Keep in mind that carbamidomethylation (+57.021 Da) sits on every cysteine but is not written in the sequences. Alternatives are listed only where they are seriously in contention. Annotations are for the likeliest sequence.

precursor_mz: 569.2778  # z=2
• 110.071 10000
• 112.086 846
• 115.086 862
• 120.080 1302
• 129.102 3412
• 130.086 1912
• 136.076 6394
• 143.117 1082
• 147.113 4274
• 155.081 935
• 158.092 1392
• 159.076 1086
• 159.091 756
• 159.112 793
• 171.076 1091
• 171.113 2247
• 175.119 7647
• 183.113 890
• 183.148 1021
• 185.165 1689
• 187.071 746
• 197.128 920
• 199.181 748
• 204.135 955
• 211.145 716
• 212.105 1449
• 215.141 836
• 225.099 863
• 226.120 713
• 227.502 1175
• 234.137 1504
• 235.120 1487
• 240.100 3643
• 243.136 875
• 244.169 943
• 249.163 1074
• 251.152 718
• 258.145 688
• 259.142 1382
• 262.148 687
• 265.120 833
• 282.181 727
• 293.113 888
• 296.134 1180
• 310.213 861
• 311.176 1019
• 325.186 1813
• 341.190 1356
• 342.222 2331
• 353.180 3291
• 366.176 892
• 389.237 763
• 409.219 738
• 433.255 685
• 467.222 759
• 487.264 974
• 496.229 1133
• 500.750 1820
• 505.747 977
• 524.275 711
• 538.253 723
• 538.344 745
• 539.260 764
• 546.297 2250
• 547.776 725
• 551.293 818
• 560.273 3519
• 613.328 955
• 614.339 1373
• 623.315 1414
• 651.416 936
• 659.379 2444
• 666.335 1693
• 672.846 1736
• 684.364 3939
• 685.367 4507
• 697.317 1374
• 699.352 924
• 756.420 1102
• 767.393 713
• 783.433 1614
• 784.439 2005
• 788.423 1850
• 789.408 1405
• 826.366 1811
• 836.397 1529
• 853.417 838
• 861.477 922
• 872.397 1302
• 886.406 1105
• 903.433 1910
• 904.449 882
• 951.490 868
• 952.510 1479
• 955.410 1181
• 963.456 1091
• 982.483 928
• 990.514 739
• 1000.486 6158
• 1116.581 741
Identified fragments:
y1 175.119
y5 546.297
y6 659.379
y7 788.423
y8 951.490
b2 187.071
b9 963.456
y1-NH3 158.092
a2 159.076
precursor-H2O(2+) 560.273
imm. R-NH3 112.086
imm. Y 136.076
Interpretation: DAYELSVANR
Estimated probability: 65%
Other contenders: none of these, probability 35%
Measured neutral mass: 1136.541 Da

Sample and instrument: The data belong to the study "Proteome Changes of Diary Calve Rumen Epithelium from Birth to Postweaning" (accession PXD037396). In terms of species, the sample is from Bos taurus. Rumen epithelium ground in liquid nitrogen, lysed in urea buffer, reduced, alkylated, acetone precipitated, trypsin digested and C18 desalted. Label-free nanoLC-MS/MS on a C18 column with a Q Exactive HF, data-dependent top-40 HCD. Conditions of this sample: strain: Holstein; material: rumen epithelium. Digestion of the proteins employed trypsin. Instrument and fragmentation method: Q Exactive HF, HCD.